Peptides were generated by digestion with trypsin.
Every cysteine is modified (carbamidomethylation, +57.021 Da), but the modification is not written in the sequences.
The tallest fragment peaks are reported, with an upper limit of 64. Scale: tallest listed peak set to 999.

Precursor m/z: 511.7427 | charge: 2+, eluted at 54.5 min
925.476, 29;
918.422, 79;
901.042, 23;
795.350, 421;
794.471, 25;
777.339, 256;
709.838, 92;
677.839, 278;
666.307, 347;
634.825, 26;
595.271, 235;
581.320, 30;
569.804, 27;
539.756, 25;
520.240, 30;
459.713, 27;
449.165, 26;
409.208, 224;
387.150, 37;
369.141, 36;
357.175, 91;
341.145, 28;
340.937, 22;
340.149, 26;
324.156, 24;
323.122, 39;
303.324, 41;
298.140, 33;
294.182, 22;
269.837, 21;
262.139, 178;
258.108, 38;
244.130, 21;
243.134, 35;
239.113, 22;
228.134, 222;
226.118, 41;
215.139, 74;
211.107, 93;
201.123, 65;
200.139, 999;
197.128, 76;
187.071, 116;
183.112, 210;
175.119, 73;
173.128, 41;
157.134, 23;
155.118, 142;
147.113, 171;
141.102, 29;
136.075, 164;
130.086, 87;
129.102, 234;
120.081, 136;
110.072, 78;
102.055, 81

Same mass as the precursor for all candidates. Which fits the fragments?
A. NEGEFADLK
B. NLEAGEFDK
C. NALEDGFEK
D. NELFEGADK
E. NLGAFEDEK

Answer: B
Series b and y, matched ions: 1 for A, 9 for B, 3 for C, 4 for D and 3 for E.

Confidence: 99%
Matched peaks:
| m/z | ion |
|---|---|
| 147.11 | y1 |
| 262.14 | y2 |
| 409.21 | y3 |
| 595.27 | y5 |
| 298.14 | y5++ |
| 666.31 | y6 |
| 795.35 | y7 |
| 228.13 | b2 |
| 357.18 | b3 |
| 129.10 | y1-H2O |
| 130.09 | y1-NH3 |
| 244.13 | y2-H2O |
| 520.24 | y4-H2O |
| 777.34 | y7-H2O |
| 211.11 | b2-NH3 |
| 340.15 | b3-NH3 |
| 200.14 | a2 |
| 187.07 | int. GE |
| 215.14 | int. LE-CO |
| 243.13 | int. LE |
| 258.11 | int. EAG |
| 387.15 | int. EAGE |
| 449.17 | int. GEFD |
| 102.06 | imm E |
| 120.08 | imm F |